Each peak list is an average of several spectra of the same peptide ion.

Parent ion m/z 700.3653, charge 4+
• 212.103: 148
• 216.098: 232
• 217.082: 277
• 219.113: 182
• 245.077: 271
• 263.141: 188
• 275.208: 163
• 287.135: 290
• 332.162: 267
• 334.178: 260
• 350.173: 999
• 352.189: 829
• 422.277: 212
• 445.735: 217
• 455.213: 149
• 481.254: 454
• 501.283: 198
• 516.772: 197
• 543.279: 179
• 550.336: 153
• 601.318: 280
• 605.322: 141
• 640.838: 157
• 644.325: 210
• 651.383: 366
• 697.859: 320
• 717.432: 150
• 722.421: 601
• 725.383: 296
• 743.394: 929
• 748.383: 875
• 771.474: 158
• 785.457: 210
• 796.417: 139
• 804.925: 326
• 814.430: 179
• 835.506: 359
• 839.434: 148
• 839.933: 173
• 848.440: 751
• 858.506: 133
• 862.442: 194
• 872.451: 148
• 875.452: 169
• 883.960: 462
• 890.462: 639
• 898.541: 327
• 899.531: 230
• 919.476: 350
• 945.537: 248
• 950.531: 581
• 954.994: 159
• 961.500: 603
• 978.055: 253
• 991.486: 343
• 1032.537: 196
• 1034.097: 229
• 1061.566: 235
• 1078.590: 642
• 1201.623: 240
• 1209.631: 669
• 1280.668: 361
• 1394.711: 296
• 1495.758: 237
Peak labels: 275.208 y2; 422.277 y3; 550.336 y4; 651.383 y5; 722.421 y6; 835.506 y7; 950.531 y8; 1078.590 y9; 1209.631 y10; 605.322 y10^2; 1280.668 y11; 640.838 y11^2; 1394.711 y12; 697.859 y12^2; 1495.758 y13; 748.383 y13^2; 804.925 y14^2; 848.440 y15^2; 883.960 y16^2; 919.476 y17^2; 954.994 y18^2; 245.077 b2; 543.279 b5; 644.325 b6; 743.394 b7; 890.462 b8; 445.735 b8^2; 961.500 b9; 481.254 b9^2; 1032.537 b10; 516.772 b10^2; 1061.566 y9-17; 796.417 y14-17^2; 839.434 y15-18^2; 839.933 y15-17^2; 875.452 y16-17^2; 263.141 b5-18^2; 725.383 b7-18; 872.451 b8-18; 217.082 a2; 216.098 TN internal; 219.113 FA internal; 287.135 TNA internal
Match: DEGKITVFAAASLTNAMQDIATQFKK - 0.99
Modifications: none
Chemical formula: C123H200N32O40S
Matched intensity: 71%
Cleavages seen: 21 of 25
Protein match: Molybdate-binding protein ModA (modA, P37329)
Position in protein: 25-50
Protein's organism: Escherichia coli
Stretches of unproven order: D1-E2, G3-I5

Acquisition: In terms of species, the sample is from Escherichia coli. These are HCD spectra.